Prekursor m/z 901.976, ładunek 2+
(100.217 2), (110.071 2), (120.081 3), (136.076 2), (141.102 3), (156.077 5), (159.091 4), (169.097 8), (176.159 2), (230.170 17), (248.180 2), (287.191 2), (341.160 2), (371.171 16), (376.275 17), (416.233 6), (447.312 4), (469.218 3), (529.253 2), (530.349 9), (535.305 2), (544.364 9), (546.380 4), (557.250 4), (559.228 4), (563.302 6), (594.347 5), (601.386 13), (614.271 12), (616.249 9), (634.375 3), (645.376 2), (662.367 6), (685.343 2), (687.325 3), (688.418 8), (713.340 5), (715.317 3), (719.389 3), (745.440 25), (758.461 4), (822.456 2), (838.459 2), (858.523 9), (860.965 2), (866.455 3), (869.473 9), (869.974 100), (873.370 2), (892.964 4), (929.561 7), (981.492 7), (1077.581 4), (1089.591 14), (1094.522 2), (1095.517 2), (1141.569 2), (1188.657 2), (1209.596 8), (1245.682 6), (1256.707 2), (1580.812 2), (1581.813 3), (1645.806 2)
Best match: [+229.1629]-GEFVGFDIDM[+15.9949]AK[+229.1629]
Posterior probability: 99%
Mods: a TMT 6/10/11-plex tag on the N-terminus, oxidation on M10 and a TMT 6/10/11-plex tag on K12; Theoretical neutral mass: 1801.9326 Da; Bonds covered: 10 of 11; Protein match: Amino acid ABC transporter substrate-binding protein (DQK91_19230, A0A6P1ZBH2); Protein's organism: Oceanidesulfovibrio marinus; Measured neutral mass: 1801.937 Da
Interpreted peaks:
376.275,y1
447.312,y2
594.347,y3
822.456,y5
1141.569,y8
287.191,b1
416.233,b2
563.302,b3
662.367,b4
719.389,b5
866.455,b6
981.492,b7
1209.596,b9
530.349,y3-CH4SO
645.376,y4-CH4SO
758.461,y5-CH4SO
1077.581,y8-CH4SO
535.305,a3
634.375,a4
838.459,a6
869.974,prec-CH4SO++
892.964,prec-H2O++
120.081,Imm-F
230.170,cleaved tag

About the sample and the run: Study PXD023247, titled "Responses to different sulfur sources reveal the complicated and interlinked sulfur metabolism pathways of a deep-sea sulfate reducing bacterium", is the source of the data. The sample material stems from Oceanidesulfovibrio marinus. Conditions of this sample: run type: fraction series; strain: CS1; material: cells. Proteolysis: trypsin. Tandem mass spectra were obtained on Q Exactive Plus by means of HCD fragmentation.